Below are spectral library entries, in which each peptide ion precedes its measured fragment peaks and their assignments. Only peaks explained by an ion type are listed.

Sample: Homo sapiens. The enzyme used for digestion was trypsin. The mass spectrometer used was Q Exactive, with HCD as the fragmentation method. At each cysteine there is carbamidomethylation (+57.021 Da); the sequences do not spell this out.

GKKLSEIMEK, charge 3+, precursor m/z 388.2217
102.06:12% <E immonium>
104.05:19% <M immonium>
129.10:100% <y1-H2O>
130.09:33% <y1-NH3>
147.11:42% <y1>
186.12:12% <b2>
204.10:2% <y3(2+)>
258.14:27% <y2-H2O>
276.15:24% <y2>
312.16:2% <internal-LSE-H2O>
313.19:4% <b6-H2O(2+)>
314.22:5% <b3>
322.19:5% <b6(2+)>
330.17:4% <internal-LSE>
382.22:5% <prec-H2O(3+)>
407.19:53% <y3>
427.30:8% <b4>
489.27:6% <y8(2+)>
520.28:22% <y4>
625.37:8% <b6-H2O>
631.31:4% <y5-H2O>
643.38:22% <b6>
649.32:6% <y5>
736.35:9% <y6>
756.46:11% <b7>
849.44:6% <y7>
Confidence: 99%

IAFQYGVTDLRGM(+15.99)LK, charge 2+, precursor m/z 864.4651
101.07:20% <Q immonium>
120.08:76% <F immonium>
129.10:31% <y1-H2O>
147.11:15% <y1>
157.13:16% <a2>
185.13:46% <b2>
219.11:9% <internal-AF>
276.13:66% <internal-FQ>
332.20:21% <b3>
347.17:22% <internal-AFQ>
460.25:18% <b4>
510.23:9% <internal-AFQY>
623.32:10% <b5>
634.84:15% <y11(2+)>
662.32:9% <b6-H2O>
669.44:25% <y6-CH4SO>
689.86:8% <y12-H2O(2+)>
690.35:19% <y12-NH3(2+)>
698.86:14% <y12(2+)>
733.44:36% <y6>
740.40:24% <y13-CH4SO(2+)>
772.40:37% <y13(2+)>
775.92:9% <y14-CH4SO(2+)>
807.92:17% <y14(2+)>
832.46:50% <prec-CH4SO(2+)>
848.47:12% <y7>
855.45:16% <prec-H2O(2+)>
855.94:19% <prec-NH3(2+)>
885.51:28% <y8-CH4SO>
949.51:44% <y8>
984.58:10% <y9-CH4SO>
1041.60:74% <y10-CH4SO>
1048.58:17% <y9>
1105.60:100% <y10>
1204.67:66% <y11-CH4SO>
1268.66:80% <y11>
1332.73:16% <y12-CH4SO>
1396.72:16% <y12>
1479.80:8% <y13-CH4SO>
Confidence: 99%

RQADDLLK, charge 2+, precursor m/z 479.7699
129.10:30% <y1-H2O>
130.09:33% <y1-NH3>
147.11:47% <y1>
187.07:27% <internal-AD>
242.19:2% <y2-H2O>
260.20:16% <y2>
268.14:10% <b2-NH3>
293.63:1% <b5(2+)>
373.28:6% <y3>
471.23:12% <b4>
471.26:1% <prec-NH3(2+)>
488.31:4% <y4>
569.23:7% <b5-NH3>
586.26:100% <b5>
671.35:3% <a6>
682.32:4% <b6-NH3>
699.34:68% <b6>
784.43:32% <a7>
795.40:1% <b7-NH3>
812.42:35% <b7>
Confidence: 99%

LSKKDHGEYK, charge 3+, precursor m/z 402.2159
110.07:3% <H immonium>
129.10:100% <y1-H2O>
130.09:16% <y1-NH3>
136.08:12% <Y immonium>
147.11:22% <y1>
173.13:18% <a2>
198.12:3% <internal-SK-H2O>
201.12:7% <b2>
216.13:14% <internal-SK>
253.09:2% <internal-DH>
292.17:4% <y2-H2O>
310.18:32% <y2>
317.15:9% <y5(2+)>
324.13:5% <internal-HGE>
364.52:9% <y9(3+)>
381.19:2% <internal-KDH>
396.21:8% <prec-H2O(3+)>
429.71:5% <y7-H2O(2+)>
430.20:2% <y7-NH3(2+)>
438.71:13% <y7(2+)>
439.16:2% <internal-DHGE>
448.23:8% <b8(2+)>
459.26:6% <internal-SKKD>
493.75:4% <y8-H2O(2+)>
496.24:18% <y4>
502.76:24% <y8(2+)>
509.28:2% <internal-KKDH>
537.27:18% <y9-H2O(2+)>
546.28:80% <y9(2+)>
615.29:2% <y5-H2O>
633.30:18% <y5>
730.31:7% <y6-H2O>
748.32:23% <y6>
858.41:9% <y7-H2O>
876.42:35% <y7>
895.46:2% <b8>
Confidence: 99%